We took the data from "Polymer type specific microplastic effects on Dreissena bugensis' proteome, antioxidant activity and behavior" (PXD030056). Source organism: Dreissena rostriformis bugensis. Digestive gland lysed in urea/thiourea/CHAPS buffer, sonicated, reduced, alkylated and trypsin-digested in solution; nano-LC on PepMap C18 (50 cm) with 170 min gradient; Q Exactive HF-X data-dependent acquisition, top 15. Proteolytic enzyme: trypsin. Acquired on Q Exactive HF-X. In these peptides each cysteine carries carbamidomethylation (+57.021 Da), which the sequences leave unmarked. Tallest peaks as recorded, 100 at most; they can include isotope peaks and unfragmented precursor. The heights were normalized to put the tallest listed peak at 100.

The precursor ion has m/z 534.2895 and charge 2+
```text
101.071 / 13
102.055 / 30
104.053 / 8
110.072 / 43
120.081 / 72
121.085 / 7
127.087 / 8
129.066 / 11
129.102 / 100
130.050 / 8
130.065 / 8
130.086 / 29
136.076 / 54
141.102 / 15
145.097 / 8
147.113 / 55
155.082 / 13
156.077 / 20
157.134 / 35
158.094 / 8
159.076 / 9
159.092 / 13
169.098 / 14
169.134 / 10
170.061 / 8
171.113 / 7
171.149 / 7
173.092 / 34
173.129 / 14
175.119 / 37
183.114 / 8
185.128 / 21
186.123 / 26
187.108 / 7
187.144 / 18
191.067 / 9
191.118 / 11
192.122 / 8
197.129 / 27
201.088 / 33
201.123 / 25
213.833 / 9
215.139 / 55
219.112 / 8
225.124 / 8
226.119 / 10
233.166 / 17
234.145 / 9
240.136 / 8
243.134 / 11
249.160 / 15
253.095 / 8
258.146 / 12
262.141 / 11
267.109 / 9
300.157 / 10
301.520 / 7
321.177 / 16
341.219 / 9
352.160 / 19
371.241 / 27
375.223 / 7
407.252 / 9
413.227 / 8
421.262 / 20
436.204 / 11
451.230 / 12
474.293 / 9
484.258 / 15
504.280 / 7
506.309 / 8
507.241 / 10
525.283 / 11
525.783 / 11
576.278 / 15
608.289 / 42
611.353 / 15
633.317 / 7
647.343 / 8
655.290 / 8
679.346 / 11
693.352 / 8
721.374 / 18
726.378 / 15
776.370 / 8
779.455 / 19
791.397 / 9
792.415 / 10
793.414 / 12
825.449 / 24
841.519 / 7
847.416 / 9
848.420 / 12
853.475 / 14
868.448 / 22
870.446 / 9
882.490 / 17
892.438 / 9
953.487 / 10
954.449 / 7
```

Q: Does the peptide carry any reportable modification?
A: Modifications to report: none.

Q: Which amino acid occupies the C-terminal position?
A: The residue is lysine (K).

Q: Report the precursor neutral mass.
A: Mass (neutral) 1066.564 Da, computed as (m/z − 1.00728) × 2.

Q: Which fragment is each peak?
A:
mz,ion
129.10,y1-18
147.11,y1
215.14,a2
110.07,imm. H
102.06,a1
130.09,y1-17
825.45,y7
352.16,internal-VDH
726.38,y6
576.28,b5-18
611.35,y5
451.23,internal-VDHV
262.14,y2
243.13,b2
525.78,p-17(2+)
525.28,p-18(2+)
474.29,y4
413.23,y7(2+)
225.12,b2-18
693.35,b6
375.22,y3

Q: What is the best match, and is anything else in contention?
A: EIVDHVLDK 0.99

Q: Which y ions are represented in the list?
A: y1, y2, y3, y4, y5, y6 and y7.

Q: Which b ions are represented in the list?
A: b2 and b6.

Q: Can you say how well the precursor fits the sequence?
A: That is an error of -1.3 ppm, since the calculated m/z is 534.2902.